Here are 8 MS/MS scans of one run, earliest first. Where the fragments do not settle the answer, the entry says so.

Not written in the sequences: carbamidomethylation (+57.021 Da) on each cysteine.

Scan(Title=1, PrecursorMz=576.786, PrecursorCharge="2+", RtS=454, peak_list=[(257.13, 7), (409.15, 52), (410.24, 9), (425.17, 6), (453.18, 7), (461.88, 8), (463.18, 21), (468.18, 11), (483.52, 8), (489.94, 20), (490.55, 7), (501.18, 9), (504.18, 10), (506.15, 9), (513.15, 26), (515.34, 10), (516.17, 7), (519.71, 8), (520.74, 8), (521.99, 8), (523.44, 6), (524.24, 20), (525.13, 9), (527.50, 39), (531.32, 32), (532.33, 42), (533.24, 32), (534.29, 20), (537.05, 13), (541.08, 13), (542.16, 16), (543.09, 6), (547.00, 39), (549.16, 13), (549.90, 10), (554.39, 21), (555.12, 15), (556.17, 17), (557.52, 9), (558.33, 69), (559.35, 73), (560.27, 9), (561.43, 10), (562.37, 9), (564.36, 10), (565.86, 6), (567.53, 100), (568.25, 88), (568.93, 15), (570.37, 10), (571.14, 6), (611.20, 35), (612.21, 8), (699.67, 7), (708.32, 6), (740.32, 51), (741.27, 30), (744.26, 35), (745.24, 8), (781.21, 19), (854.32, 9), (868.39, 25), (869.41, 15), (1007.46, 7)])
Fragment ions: 409.15 is y3, 611.20 is y5, 740.32 is y6, 868.39 is y7, 527.50 is y9++, 542.16 is b5, 744.26 is b7, 506.15 is y4-H2O, 257.13 is a3, 524.24 is y4 or b5-H2O, 567.53 is p-H2O++, 410.24 is y3 13C, 543.09 is b5 13C, 741.27 is y6 13C, 745.24 is b7 13C, 869.41 is y7 13C
Peptide matches:
1. VGQKESDYAR (99%)
Source protein: Interferon gamma receptor 1 (Ifngr1, P15261)
Location: 112-121
Measured neutral mass: 1151.557 Da

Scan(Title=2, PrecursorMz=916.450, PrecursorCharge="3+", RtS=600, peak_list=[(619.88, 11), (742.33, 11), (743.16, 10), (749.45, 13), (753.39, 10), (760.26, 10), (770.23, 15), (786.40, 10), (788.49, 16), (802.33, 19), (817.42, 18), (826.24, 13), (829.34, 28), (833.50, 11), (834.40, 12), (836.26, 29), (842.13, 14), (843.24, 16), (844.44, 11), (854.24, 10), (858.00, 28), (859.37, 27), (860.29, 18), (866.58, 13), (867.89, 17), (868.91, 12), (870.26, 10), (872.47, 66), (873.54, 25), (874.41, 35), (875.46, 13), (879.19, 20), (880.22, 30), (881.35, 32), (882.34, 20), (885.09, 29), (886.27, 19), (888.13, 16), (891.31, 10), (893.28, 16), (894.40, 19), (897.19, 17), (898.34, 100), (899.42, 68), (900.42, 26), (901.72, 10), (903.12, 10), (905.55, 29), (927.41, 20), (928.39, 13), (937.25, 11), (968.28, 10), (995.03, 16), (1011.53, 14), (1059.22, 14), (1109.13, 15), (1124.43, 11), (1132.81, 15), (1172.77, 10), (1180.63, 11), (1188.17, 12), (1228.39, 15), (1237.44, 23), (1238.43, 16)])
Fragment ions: 874.41 is y7, 1011.53 is y8, 1124.43 is y9, 1132.81 is y19++, 1180.63 is b10, 995.03 is b17++, 1059.22 is b18++, 1172.77 is b20++, 875.46 is y7 13C
Peptide matches:
1. LKNQSESHKQAEENLHDQVQEQK (90%)
Source protein: Early endosome antigen 1 (Eea1, Q8BL66)
Location: 584-606
Measured neutral mass: 2746.328 Da

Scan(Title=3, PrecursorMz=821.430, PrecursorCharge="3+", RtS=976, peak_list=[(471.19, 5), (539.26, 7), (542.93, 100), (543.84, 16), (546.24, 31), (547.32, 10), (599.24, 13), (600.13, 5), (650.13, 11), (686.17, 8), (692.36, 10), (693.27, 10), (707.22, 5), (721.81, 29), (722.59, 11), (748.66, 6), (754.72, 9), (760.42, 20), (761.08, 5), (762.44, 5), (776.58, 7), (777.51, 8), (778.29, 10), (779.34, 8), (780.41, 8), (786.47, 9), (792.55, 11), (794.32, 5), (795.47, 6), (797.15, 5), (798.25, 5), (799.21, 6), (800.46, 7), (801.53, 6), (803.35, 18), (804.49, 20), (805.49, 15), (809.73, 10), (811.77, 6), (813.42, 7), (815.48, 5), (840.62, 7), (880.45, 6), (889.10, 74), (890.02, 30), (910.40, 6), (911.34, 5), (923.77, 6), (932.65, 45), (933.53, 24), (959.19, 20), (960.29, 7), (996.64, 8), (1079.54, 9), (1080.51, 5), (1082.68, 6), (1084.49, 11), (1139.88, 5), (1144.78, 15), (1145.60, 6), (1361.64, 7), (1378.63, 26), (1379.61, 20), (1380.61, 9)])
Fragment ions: 546.24 is y5, 1084.49 is y10, 542.93 is y10++, 692.36 is y13++, 840.62 is y16++, 889.10 is y17++, 932.65 is y18++, 996.64 is y19++, 721.81 is y21+++, 1139.88 is y22++, 792.55 is y23+++, 471.19 is b5, 599.24 is b6, 686.17 is b7, 1079.54 is b11, 1378.63 is b14, 959.19 is b19++, 1144.78 is b23++, 547.32 is y5 13C, 600.13 is b6 13C, 1379.61 is b14 13C
Peptide matches:
1. SPDGNKSPAPKPSDLRPGDVSGKR (99%)
Source protein: Caldesmon 1 (Cald1, E9QA15)
Location: 728-751
Measured neutral mass: 2461.268 Da

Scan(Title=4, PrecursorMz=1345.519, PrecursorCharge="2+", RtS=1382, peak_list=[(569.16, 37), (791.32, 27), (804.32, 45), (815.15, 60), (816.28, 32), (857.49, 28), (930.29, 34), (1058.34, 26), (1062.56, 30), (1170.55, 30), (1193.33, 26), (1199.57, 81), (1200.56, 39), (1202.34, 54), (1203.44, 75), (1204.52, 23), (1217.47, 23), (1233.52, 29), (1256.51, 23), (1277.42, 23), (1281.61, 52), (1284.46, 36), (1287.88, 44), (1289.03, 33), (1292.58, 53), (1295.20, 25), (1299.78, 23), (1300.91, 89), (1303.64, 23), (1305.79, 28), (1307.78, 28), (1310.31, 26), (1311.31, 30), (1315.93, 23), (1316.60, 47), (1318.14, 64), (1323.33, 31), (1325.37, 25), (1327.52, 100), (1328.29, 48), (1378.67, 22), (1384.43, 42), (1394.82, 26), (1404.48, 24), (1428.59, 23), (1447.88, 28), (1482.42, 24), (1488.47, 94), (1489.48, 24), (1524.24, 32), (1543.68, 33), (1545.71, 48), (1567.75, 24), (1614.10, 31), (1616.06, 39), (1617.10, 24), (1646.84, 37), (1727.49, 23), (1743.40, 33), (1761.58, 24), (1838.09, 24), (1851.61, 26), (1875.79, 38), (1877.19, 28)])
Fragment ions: 569.16 is y4, 815.15 is y6, 930.29 is y7, 1488.47 is y12, 1202.34 is b10, 1875.79 is b16, 816.28 is y6 13C, 1489.48 is y12 13C
Peptide matches:
1. VGRHCECSTDEVNSEDMDAYCR (60%)
Measured neutral mass: 2689.023 Da

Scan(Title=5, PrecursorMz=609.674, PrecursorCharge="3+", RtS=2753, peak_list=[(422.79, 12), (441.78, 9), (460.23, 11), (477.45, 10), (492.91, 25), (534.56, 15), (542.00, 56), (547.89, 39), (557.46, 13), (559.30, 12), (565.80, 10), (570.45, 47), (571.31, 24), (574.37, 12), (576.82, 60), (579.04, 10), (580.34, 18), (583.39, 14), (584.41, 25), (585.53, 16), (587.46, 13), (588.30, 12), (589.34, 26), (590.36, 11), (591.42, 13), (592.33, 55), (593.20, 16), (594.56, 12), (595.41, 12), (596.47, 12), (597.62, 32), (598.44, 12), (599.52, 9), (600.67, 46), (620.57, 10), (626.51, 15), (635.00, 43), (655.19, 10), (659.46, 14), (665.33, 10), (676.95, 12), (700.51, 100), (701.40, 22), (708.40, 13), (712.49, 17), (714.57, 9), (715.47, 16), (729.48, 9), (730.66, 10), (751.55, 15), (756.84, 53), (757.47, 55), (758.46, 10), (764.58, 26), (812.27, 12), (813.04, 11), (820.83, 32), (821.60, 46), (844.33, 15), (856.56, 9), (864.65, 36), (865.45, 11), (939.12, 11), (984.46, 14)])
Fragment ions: 441.78 is y7++, 477.45 is y8++, 570.45 is y9++, 635.00 is y10++, 700.51 is y11++, 756.84 is y12++, 820.83 is y13++, 547.89 is y13+++, 864.65 is y14++, 576.82 is y14+++, 559.30 is b5, 594.56 is b10++
Peptide matches:
1. VSQLMEWANKRPVIR (99%)
Source protein: Dolichyl-diphosphooligosaccharide--protein glycosyltransferase subunit MAGT1 (Magt1, Q9CQY5)
Location: 41-55
Measured neutral mass: 1826.000 Da

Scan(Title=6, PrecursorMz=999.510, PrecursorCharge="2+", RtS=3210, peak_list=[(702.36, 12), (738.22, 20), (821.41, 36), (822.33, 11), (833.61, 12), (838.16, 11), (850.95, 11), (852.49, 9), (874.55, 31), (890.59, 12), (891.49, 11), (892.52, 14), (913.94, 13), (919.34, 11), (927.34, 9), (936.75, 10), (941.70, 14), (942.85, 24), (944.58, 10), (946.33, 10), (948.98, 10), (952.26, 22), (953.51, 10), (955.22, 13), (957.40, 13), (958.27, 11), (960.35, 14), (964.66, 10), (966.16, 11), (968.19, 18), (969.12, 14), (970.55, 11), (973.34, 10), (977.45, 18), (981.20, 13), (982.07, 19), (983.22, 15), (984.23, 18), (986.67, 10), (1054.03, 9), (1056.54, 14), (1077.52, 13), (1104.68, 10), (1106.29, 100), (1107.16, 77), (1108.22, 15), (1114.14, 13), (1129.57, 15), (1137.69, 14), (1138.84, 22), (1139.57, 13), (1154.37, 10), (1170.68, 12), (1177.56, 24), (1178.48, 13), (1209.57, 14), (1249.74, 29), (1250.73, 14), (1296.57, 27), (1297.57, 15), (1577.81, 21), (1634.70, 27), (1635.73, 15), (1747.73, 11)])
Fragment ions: 821.41 is y7, 1209.57 is y10, 1296.57 is y11, 1577.81 is y14, 1634.70 is y15, 1747.73 is y16, 874.55 is y16++, 702.36 is b7, 1177.56 is b11, 822.33 is y7 13C, 1178.48 is b11 13C, 1297.57 is y11 13C, 1635.73 is y15 13C
Peptide matches:
1. LHIGPLASEQMPYEVASR (99%)
Source protein: Transmembrane protein 106A (Tmem106a, Q8VC04)
Location: 180-197
Measured neutral mass: 1997.005 Da

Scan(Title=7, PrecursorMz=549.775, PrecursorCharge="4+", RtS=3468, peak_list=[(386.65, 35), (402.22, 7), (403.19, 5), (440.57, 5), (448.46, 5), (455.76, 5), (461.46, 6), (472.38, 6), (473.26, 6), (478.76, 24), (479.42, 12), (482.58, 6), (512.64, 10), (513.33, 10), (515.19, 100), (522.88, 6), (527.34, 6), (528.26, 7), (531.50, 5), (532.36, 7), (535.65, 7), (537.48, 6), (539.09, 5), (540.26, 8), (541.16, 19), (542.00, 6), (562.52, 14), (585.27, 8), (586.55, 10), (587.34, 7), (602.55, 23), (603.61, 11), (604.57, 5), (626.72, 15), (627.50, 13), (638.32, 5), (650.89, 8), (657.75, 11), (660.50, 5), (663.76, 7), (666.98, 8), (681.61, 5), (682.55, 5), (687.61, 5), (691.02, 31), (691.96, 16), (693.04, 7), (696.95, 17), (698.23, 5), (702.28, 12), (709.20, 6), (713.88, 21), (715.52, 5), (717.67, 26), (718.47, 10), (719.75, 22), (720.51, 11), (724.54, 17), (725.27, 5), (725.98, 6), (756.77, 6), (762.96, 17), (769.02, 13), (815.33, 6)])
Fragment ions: 562.52 is y9++, 626.72 is y10++, 691.02 is y11++, 702.28 is b6, 815.33 is b7
Peptide matches:
1. LENTEDIEEVEQHIQTIR (90%)
Source protein: Lysosomal cobalamin transport escort protein LMBD1 (Lmbrd1, Q8K0B2)
Location: 232-249
Measured neutral mass: 2195.071 Da

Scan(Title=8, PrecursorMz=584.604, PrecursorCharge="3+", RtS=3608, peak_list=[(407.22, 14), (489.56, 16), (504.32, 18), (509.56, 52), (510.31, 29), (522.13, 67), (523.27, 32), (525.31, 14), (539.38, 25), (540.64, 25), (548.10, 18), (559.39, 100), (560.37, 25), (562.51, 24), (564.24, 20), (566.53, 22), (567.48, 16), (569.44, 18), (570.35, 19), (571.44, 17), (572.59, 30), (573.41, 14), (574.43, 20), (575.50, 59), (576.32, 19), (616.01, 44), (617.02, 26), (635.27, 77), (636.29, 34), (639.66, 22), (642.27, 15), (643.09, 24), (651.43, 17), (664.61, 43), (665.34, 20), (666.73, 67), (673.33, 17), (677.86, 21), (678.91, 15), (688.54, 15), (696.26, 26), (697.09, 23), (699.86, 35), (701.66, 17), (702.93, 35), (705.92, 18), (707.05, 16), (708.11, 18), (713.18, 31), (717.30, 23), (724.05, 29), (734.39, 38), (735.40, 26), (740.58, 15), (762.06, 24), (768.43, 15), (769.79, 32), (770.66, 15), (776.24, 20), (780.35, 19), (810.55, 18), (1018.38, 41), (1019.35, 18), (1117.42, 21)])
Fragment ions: 407.22 is y3, 522.13 is y4, 635.27 is y5, 734.39 is y6, 776.24 is b7, 1018.38 is b9, 509.56 is b9++, 1117.42 is b10, 559.39 is b10++, 616.01 is b11++, 673.33 is b12++, 724.05 is b13++, 717.30 is y6-NH3, 780.35 is b14-H2O++, 636.29 is y5 13C, 1019.35 is b9 13C
Peptide matches:
1. CNLDGSELEVIDTMR (90%)
Source protein: Prolow-density lipoprotein receptor-related protein 1 (Lrp1, Q91ZX7)
Location: 1770-1784
Measured neutral mass: 1750.790 Da

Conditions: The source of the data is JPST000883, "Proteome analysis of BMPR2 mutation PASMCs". The material is from Mus musculus. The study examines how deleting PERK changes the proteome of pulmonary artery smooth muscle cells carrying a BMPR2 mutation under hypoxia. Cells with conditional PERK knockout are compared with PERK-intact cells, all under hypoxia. The sample: material: pulmonary artery smooth muscle cells; genotype: BMPR2 mutant, PERK conditional knockout; treatment: hypoxia. The peptides come from proteins digested with trypsin. Instrument: Orbitrap Fusion ETD. Fragment tolerance: 0.5 m/z.